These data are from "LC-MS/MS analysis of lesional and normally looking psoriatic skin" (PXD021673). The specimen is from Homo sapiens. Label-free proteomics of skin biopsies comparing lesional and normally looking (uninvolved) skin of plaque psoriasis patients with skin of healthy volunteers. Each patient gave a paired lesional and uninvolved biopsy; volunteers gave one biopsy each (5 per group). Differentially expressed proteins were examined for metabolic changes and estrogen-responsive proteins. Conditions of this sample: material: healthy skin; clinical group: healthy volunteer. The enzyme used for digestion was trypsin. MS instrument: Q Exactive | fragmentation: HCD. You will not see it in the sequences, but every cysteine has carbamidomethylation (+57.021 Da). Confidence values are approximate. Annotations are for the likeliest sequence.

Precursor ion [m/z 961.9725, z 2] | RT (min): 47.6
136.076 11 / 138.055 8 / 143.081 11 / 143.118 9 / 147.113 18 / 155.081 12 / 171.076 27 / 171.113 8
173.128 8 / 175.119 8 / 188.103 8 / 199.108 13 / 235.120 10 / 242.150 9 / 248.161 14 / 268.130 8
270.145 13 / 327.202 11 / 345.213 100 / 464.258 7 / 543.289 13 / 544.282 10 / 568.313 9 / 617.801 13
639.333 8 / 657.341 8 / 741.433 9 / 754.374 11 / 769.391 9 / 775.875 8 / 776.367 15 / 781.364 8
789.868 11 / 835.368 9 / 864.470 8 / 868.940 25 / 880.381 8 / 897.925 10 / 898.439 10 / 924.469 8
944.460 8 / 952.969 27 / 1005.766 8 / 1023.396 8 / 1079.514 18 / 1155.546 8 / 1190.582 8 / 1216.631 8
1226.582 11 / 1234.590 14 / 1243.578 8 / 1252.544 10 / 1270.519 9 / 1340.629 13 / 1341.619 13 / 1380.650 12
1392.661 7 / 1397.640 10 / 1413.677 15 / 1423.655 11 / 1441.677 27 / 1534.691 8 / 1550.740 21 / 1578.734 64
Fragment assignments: 345.213 -> y3; 1578.734 -> b13; 1441.677 -> b12; 952.969 -> precursor-H2O++; 868.940 -> y14++; 1550.740 -> a13; 147.113 -> y1; 1079.514 -> b9; 1413.677 -> a12; 248.161 -> y2; 543.289 -> b5; 199.108 -> internal-PT; 1340.629 -> b11; 1380.650 -> y11; 327.202 -> y3-H2O; 789.868 -> b13++; 1226.582 -> b10; 1423.655 -> b12-H2O; 136.076 -> immonium Y; 898.439 -> b8-H2O; 235.120 -> internal-HP; 769.391 -> b7; 171.113 -> internal-PT-CO; 781.364 -> b13-NH3++; 464.258 -> y4-H2O
ID: ADTVRPEFYFNTHPTK
Probability: 99%
Formula: C88H127N23O26
Precursor mass error: -0.9 ppm
Intensity explained: 56%
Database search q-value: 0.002
Taxon: Homo sapiens
Observed mass: 1921.930 Da
Specificity: one end was not made by the enzyme
Stretches of unproven order: A1-D2, T3-R5, P6-E7, F8-Y9